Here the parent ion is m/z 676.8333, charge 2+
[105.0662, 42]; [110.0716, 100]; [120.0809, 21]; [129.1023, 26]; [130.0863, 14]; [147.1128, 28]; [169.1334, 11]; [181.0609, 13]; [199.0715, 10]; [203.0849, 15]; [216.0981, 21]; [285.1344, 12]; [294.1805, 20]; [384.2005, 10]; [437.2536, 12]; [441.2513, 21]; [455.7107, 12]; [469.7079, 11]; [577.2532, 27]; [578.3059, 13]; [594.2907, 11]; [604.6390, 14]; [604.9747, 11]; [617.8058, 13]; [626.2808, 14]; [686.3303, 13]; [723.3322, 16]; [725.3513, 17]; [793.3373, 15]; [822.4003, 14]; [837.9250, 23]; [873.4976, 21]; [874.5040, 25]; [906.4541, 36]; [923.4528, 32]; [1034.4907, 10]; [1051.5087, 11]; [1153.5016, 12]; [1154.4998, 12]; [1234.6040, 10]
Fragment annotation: 147.1128 y1 +K, 594.2907 y6, 723.3322 y7 +E, 822.4003 y8 +V, 923.4528 y9 +T, 1051.5087 y10 +Q, 203.0849 b2 +VC, 129.1023 y1-18, 130.0863 y1-17, 1034.4907 y10-17
Likeliest peptide: VCVQTVESGAMTK - 0.99
Chemical formula: C55H97N15O20S2 | Monoisotopic mass: 1351.6476 Da | Precursor error: +3.3 ppm | Matched intensity: 23% | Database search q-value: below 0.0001 | Protein: Isocitrate dehydrogenase [NADP], mitochondrial (Idh2, P54071) | Residues: 401-413 | Taxon: Mus musculus | Observed mass: 1351.652 Da

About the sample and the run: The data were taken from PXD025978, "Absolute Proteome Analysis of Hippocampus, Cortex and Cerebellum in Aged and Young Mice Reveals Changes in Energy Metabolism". This one is from Mus musculus. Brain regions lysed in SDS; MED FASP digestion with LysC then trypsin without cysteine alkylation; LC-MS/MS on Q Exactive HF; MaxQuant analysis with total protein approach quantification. Sample conditions: strain: C57BL/10J; extract: SDS lysate, MED FASP LysC and trypsin digest. Proteins were subjected to digestion with trypsin. Precursors were fragmented using HCD; instrument: Q Exactive HF.